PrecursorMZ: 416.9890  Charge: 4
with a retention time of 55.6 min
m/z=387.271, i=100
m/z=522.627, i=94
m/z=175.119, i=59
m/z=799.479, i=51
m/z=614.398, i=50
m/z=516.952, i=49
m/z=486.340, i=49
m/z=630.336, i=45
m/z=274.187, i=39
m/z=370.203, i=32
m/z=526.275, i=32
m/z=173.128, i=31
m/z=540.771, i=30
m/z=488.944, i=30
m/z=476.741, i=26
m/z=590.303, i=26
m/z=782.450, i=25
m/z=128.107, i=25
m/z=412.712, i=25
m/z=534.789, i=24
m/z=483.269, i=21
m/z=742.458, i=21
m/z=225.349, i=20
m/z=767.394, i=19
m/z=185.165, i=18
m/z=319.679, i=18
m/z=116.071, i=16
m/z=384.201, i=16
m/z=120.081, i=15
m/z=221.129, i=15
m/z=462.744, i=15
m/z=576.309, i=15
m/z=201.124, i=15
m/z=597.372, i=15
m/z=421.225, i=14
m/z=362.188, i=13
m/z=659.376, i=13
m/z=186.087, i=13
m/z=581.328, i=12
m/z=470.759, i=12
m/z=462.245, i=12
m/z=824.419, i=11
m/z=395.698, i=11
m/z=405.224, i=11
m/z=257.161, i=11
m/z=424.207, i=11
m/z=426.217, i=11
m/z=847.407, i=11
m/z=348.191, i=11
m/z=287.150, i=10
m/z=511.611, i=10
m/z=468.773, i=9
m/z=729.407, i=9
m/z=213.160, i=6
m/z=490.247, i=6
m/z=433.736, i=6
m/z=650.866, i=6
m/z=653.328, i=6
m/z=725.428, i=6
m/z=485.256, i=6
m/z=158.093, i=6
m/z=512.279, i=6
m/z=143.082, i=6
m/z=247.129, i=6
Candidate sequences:
#1 VTFRPQHGQQVLVR: secure, 99%
Modified residues: none
Chemical formula: C74H121N25O19
Backbone bonds with an ion: 12 of 13
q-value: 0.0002
Observed mass: 1663.927 Da
Residues the ladder does not order: P5-Q6
Peaks accounted for:
120.081	Imm-F
158.093	y1-NH3
173.128	a2
175.119	y1
185.165	internal-VL-CO
186.087	internal-GQ
201.124	b2
213.160	internal-VL
257.161	y2-NH3
274.187	y2
348.191	b3
387.271	y3
405.224	internal-TFR
433.736	b7^2+
462.245	b8^2+
468.773	y8^2+
486.340	y4
488.944	y12^3+
522.627	y13^3+
526.275	b9^2+
581.328	y10^2+
590.303	b10^2+
597.372	y5-NH3
614.398	y5
650.866	y11-NH3^2+
659.376	y11^2+
725.428	y6-NH3
729.407	b6
742.458	y6
782.450	y7-NH3
799.479	y7

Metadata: The digesting enzyme was trypsin. Data were collected with HCD fragmentation on Q Exactive HF.